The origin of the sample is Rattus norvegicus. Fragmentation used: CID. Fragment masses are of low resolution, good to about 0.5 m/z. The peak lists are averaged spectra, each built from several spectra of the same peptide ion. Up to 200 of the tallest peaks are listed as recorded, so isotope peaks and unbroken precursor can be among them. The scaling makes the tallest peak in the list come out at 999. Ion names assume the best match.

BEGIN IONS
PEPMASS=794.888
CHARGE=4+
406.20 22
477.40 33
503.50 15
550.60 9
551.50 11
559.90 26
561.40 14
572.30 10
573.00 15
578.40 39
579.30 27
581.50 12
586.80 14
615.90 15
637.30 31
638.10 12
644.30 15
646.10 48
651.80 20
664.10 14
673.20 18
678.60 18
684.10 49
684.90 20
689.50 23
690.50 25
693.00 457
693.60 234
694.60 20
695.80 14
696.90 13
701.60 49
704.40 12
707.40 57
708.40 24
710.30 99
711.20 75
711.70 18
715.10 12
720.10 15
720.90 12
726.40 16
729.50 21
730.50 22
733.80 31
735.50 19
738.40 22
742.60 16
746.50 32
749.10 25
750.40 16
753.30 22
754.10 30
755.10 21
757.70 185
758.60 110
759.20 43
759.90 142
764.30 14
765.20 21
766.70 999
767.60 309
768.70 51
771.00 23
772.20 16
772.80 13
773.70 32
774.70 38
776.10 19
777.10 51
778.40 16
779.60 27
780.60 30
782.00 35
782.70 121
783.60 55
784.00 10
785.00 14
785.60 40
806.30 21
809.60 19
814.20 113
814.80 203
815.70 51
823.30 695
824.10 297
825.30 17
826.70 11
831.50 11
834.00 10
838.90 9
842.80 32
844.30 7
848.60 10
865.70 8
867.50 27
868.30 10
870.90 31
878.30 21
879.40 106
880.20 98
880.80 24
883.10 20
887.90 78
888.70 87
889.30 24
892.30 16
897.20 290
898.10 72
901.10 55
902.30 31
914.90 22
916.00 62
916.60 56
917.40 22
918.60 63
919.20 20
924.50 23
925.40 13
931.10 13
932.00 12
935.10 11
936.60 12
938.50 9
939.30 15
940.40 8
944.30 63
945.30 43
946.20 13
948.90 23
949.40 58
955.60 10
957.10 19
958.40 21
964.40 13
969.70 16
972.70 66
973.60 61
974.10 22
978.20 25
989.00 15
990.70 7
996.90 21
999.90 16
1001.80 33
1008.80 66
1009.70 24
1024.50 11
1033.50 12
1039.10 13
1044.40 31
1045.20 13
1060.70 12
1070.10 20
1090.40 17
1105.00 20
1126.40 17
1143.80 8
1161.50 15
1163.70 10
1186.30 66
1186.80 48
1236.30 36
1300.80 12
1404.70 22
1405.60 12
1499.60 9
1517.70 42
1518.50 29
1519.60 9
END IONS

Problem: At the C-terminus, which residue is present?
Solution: Arginine, written R.

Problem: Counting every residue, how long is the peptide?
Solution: 30 residues in total.

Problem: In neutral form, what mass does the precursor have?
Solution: Applying (m/z − 1.00728) × 4 yields 3175.523 Da.

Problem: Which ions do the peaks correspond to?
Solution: [(406.20, "y3+ +C(cam)AR"), (578.40, "y5+ +TA"), (707.40, "y6+ +E"), (806.30, "y7+ +V"), (693.00, "y13++"), (879.40, "y16++ +LLF"), (710.30, "b14++"), (897.20, "b17++ +LLF"), (766.70, "b15++ or y14++"), (823.30, "y15++ or b16++"), (708.40, "y6+ iso1")]

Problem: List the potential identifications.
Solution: KGGFLGEDQGTAEELLFPSVHSAVETAC(cam)AR (prob. 99%)

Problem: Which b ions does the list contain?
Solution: b14 and b17.

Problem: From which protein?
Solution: Sulfate anion transporter 1 (Slc26a1, P45380), residues 663 to 692.

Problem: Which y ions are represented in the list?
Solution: y3, y5, y6, y7, y13 and y16.